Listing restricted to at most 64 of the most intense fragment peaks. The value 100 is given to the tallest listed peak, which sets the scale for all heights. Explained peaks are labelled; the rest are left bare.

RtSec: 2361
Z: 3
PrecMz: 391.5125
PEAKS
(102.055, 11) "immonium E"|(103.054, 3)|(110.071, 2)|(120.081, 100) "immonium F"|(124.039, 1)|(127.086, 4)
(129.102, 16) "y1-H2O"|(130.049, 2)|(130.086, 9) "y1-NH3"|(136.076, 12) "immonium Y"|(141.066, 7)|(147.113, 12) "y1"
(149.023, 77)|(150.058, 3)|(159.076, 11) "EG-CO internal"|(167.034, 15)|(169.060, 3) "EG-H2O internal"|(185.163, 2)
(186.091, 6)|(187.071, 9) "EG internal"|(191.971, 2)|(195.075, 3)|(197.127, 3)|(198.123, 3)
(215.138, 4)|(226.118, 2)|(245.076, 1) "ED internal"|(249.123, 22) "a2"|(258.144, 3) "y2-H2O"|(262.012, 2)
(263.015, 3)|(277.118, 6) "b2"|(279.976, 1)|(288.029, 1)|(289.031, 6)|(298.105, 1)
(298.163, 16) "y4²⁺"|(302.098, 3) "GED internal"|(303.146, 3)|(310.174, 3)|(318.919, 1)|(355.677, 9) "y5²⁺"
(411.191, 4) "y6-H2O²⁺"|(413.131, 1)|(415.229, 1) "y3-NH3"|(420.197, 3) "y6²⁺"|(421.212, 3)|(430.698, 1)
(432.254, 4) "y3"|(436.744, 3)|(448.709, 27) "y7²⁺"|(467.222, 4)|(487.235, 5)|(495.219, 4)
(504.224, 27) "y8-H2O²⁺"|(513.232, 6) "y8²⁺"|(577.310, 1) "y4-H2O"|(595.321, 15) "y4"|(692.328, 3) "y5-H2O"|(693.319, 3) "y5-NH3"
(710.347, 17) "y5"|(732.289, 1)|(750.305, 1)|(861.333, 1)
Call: FEGEDYREK (0.99)
Modifications: none | Chemical formula: C51H73N13O19 | Theoretical neutral mass: 1171.5146 Da | Precursor error: +0.9 ppm | Share of listed intensity explained: 65% | Cleavages seen: 7 of 8 | Measured neutral mass: 1171.516 Da | Stretches of unproven order: R7-E8

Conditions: Taxon: Homo sapiens. Sample details: material: colorectal tissue, microdissected cells (FFPE); clinical group: adenoma. The experiment used HCD for fragmentation.